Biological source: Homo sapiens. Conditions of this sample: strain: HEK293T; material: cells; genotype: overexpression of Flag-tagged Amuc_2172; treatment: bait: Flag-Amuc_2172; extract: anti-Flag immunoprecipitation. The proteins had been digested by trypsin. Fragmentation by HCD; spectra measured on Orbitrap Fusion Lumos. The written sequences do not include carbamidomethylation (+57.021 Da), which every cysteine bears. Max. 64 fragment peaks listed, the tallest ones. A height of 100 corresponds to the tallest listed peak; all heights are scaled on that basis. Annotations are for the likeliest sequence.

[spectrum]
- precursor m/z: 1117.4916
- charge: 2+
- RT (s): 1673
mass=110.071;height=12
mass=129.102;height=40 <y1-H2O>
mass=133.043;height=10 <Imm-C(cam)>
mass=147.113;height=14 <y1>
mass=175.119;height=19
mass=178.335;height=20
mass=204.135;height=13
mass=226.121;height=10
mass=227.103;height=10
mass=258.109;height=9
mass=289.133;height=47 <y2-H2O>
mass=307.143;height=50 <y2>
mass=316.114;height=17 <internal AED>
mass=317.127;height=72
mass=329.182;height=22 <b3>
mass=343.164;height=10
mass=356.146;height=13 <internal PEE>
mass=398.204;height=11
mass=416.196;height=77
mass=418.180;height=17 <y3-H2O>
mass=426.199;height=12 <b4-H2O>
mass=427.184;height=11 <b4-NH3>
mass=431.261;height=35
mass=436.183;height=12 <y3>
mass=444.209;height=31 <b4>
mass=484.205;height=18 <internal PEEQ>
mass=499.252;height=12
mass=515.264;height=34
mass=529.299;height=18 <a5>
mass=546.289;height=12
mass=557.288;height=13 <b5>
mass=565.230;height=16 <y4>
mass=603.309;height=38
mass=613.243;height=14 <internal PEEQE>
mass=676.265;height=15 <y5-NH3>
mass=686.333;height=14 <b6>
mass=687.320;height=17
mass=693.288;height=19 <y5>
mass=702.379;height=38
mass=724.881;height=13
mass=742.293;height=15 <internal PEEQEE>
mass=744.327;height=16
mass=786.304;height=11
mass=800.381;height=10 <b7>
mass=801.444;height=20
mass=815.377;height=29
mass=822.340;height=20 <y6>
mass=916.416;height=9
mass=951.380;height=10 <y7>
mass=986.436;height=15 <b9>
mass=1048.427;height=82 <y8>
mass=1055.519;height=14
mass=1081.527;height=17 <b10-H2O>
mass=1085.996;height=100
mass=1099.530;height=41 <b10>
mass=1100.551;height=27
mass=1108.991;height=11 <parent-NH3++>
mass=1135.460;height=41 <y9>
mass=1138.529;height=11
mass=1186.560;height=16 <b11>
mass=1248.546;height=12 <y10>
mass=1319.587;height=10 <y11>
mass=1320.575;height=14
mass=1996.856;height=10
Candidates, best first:
- KAEDIENDALSPEEQEECK - very strong
Chemical formula: C90H144N24O40S; Calculated mass: 2232.9692 Da; Precursor mass error: -0.3 ppm; Intensity explained: 50%; Neutral mass: 2232.969 Da; Order not shown by the fragments: K1-E3